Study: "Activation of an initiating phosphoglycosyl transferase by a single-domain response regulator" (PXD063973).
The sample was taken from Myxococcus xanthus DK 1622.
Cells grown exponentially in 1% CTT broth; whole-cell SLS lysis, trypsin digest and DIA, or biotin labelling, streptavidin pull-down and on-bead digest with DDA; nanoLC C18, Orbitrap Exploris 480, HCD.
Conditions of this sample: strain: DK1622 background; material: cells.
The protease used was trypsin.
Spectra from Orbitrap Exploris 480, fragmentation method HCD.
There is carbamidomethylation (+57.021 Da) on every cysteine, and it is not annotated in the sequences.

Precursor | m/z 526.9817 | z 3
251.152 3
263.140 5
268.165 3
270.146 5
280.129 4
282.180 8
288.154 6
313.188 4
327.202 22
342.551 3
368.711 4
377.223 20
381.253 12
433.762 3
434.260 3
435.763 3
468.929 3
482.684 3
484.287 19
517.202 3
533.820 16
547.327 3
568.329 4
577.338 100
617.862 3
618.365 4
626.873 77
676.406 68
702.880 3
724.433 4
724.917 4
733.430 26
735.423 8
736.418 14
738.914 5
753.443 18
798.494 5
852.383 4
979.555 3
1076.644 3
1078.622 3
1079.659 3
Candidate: LNVVSVTLPPLRDR 99%
Modified residues: none
Precursor mass error: -1.3 ppm
Share of listed intensity explained: 83%
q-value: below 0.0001
Protein: Sigma-54 dependent DNA-binding response regulator (MXAN_4240, Q1D4K8)
Protein positions: 306-319
Taxon: Myxococcus xanthus
Observed mass: 1577.923 Da
Residues the ladder does not order: P9-R14
Peaks accounted for: 270.15 -> int(SVT-H2O), 288.15 -> int(SVT), 313.19 -> int(NVV), 327.20 -> b3, 368.71 -> y6-NH3++, 377.22 -> y6++, 433.76 -> y7++, 484.29 -> y8++, 533.82 -> y9++, 568.33 -> y10-H2O++, 577.34 -> y10++, 617.86 -> y11-H2O++, 618.37 -> y11-NH3++, 626.87 -> y11++, 676.41 -> y12++, 724.43 -> y13-H2O++, 724.92 -> y13-NH3++, 733.43 -> y13++, 735.42 -> y6-H2O, 736.42 -> y6-NH3, 753.44 -> y6